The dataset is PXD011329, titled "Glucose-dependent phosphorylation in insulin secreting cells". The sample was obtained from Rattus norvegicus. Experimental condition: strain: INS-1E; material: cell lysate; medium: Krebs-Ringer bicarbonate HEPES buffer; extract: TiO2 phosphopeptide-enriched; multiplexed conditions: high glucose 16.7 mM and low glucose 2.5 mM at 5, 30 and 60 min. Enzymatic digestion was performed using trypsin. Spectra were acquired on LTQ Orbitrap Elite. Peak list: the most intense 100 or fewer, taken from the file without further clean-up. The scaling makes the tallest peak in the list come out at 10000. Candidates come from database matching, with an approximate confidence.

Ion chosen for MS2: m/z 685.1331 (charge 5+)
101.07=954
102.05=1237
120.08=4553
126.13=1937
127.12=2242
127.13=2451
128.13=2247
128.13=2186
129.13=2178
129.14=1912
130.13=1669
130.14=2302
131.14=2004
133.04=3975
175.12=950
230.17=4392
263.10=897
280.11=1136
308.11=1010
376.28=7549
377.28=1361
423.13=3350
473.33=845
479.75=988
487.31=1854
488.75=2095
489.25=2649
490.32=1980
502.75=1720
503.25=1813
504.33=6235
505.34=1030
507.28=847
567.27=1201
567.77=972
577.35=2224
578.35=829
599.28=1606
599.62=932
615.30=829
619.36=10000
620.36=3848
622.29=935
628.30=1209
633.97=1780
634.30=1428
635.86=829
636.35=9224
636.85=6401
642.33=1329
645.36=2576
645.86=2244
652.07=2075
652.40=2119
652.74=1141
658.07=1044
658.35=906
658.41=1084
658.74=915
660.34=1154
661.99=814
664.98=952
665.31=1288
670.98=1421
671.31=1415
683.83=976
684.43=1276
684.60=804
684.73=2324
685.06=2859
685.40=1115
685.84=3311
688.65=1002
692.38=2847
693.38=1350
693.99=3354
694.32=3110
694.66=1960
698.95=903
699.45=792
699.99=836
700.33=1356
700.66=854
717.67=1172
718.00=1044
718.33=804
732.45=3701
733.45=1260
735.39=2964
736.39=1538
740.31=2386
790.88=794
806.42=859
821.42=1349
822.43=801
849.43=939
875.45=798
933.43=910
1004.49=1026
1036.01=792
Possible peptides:
- [TMT6plex]-S[Phospho]VEDVRPHHVDTNSQSAC[Carbamidomethyl]FDVIDQK[TMT6plex] [99%]
Formula: C136[13C]8H228N39[15N]2O51PS; Backbone bonds with an ion: 11 of 24; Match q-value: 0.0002; Order not fixed by the main ion series: S1-D4, V5-H8, H9-D11, T12-N13, A17-V21
Fragment ions: 619.36 y3 | 376.28 y1 | 504.33 y2 | 120.08 immonium F | 230.17 whole tag | 133.04 immonium C(cam) | 620.36 y3 iso1 | 732.45 y4 | 423.13 internal C[Carbamidomethyl]FD | 127.13 reporter | 740.31 b4 | 130.14 reporter | 128.13 reporter | 127.12 reporter | 128.13 reporter | 129.13 reporter | 131.14 reporter | 126.13 reporter | 129.14 reporter | 487.31 y2-NH3 | 130.13 reporter | 599.28 b13+++ | 670.98 b15+++ | 671.31 b15+++ iso1 | 377.28 y1 iso1 | 700.33 b16+++ iso1 | 642.33 b4-H3PO4 | 733.45 y4 iso1 | 102.05 immonium E | 628.30 b14+++ | 505.34 y2 iso1 | 101.07 immonium Q | 849.43 b13-H3PO4++ | 599.62 b13+++ iso1 | 700.66 b16+++ iso2 | 699.99 b16+++ | 615.30 b8++ | 790.88 b11++ | 1036.01 b17-H3PO4++